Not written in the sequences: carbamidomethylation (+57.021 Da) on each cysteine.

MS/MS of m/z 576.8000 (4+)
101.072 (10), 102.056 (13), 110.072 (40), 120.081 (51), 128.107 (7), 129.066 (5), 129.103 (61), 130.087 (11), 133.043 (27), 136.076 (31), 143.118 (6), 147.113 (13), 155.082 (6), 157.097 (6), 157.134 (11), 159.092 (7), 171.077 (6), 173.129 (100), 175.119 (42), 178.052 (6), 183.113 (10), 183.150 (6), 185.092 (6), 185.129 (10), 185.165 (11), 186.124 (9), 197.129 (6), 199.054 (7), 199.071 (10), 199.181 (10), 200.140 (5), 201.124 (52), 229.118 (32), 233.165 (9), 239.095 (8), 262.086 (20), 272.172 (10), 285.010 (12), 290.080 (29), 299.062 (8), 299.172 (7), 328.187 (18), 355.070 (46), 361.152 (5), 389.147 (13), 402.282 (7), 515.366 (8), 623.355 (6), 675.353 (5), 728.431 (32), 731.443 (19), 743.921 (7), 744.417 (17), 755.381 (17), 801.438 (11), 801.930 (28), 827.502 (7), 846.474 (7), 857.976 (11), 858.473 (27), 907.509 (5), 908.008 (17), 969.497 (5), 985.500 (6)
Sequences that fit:
  SICEVLDLERSGVN(+0.98)SELVKR: 0.99
Chemical formula: C96H166N28O35S
Mass error: -3.6 ppm
Backbone bonds with an ion: 12 of 19
Protein: Protein DEK (DEK, P35659)
Residues: 159-178
Protein's organism: Homo sapiens
Order not shown by the fragments: S1-I2, L8-E9, R10-V13, S15-E16, V18-K19
Marked peaks:
m/z 175.12: y1
m/z 402.28: y3
m/z 515.37: y4
m/z 731.44: y6
m/z 846.47: y7
m/z 623.36: y11++
m/z 744.42: y13++
m/z 801.93: y14++
m/z 858.47: y15++
m/z 908.01: y16++
m/z 201.12: b2
m/z 361.15: b3
m/z 183.11: b2-H2O
m/z 173.13: a2
m/z 328.19: VLD internal
m/z 102.06: E immonium
m/z 133.04: C(cam) immonium

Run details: Sampled organism(s): Homo sapiens. Sample conditions: material: peripheral blood mononuclear cells; treatment: inflammatory stimulation; extract: nuclear proteins; method: Q Exactive LC-MS/MS. Protease for the digest: trypsin. Fragmentation type: HCD.